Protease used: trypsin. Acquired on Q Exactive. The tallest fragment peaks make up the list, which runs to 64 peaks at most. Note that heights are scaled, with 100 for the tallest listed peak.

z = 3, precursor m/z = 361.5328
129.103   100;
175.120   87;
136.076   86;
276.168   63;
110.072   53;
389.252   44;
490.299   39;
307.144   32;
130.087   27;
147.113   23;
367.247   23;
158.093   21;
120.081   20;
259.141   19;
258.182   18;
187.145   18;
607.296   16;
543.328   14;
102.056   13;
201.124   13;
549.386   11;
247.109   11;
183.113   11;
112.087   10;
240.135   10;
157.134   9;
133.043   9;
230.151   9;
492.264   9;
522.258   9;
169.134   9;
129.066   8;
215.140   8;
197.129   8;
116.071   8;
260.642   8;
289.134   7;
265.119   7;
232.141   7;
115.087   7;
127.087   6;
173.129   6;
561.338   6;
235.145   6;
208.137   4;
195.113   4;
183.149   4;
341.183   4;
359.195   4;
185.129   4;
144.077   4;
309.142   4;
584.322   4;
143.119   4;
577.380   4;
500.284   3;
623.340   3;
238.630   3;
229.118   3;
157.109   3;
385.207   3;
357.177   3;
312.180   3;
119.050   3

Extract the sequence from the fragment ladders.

Precursor (3+) at m/z 361.5328: neutral mass 1081.577 Da.

We read the y series from the C-terminus, starting from water plus a proton (19.018):
y1 175.120: +156.102 = R
y2 276.168: +101.048 = T
y3 389.252: +113.084 = L/I
y4 490.299: +101.047 = T
y5 561.338: +71.039 = A
MH+ - last y ion: 521.25 = a stretch of undetermined residues

b ladder, starting at 1.007 for a proton, read from the N-terminus:
b2 230.151: +229.144 = maybe K + T; order not shown
b3 359.195: +129.044 = E
b4 522.258: +163.063 = Y

Reading, N- to C-terminus: <gap 229.144>EYATLTR (unresolved stretches are given as masses). Mass does not tell L from I, so L stands for either.

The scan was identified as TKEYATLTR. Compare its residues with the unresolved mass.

229.144: TK, 229.143 by calculation
Total: 1081.577 Da calculated, 1081.577 Da from the precursor.

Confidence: 99%
Interpreted peaks:
mz,ion
102.056,Imm-E
112.087,Imm-R-NH3
136.076,Imm-Y
157.109,y1-H2O
158.093,y1-NH3
175.120,y1
187.145,internal-TL-CO
197.129,internal-TL-H2O
215.140,internal-TL
230.151,b2
259.141,y2-NH3
276.168,y2
341.183,b3-H2O
359.195,b3
389.252,y3
490.299,y4
522.258,b4
543.328,y5-H2O
561.338,y5